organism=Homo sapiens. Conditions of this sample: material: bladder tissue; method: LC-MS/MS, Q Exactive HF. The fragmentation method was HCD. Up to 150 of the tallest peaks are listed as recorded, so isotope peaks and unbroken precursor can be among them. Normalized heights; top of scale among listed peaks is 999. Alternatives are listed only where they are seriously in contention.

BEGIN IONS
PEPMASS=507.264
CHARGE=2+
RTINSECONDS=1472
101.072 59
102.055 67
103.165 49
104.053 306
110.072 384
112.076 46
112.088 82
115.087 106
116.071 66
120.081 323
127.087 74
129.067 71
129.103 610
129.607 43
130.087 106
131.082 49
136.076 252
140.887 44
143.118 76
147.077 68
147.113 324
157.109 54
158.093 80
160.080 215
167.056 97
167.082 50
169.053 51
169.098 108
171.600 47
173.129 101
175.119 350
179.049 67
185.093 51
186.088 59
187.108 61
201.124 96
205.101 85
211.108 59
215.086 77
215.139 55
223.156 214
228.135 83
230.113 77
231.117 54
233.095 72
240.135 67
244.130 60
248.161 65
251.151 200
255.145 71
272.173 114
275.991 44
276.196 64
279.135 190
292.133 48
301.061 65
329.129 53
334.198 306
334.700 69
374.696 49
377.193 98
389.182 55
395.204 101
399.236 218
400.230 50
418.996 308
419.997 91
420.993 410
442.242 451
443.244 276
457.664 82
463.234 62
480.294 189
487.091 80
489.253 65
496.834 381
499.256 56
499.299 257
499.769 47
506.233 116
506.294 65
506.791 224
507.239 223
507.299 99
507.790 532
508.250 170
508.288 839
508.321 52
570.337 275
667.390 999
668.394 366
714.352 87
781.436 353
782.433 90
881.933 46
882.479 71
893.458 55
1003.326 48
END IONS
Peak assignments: 175.119 (y1) | 272.173 (y2) | 400.230 (y3) | 499.299 (y4) | 570.337 (y5) | 667.390 (y6) | 334.198 (y6²⁺) | 781.436 (y7) | 882.479 (y8) | 233.095 (b2) | 157.109 (y1-H2O) | 158.093 (y1-NH3) | 255.145 (y2-NH3) | 215.086 (b2-H2O) | 329.129 (b3-H2O) | 205.101 (a2) | 101.072 (immonium Q) | 104.053 (immonium M) | 112.088 (immonium R-NH3) | 334.700 (y6²⁺ 13C) | 668.394 (y6 13C) | 782.433 (y7 13C)
Best match: MTNPAVQPR
Conf.: almost certain
Formula: C42H72N14O13S
Backbone bonds with an ion: 8 of 8
Protein match: Ubiquitin conjugation factor E4 B (UBE4B, O95155)
Location: 940-948
Taxon: Homo sapiens
Observed mass: 1012.513 Da
Residues whose order the peaks leave open: none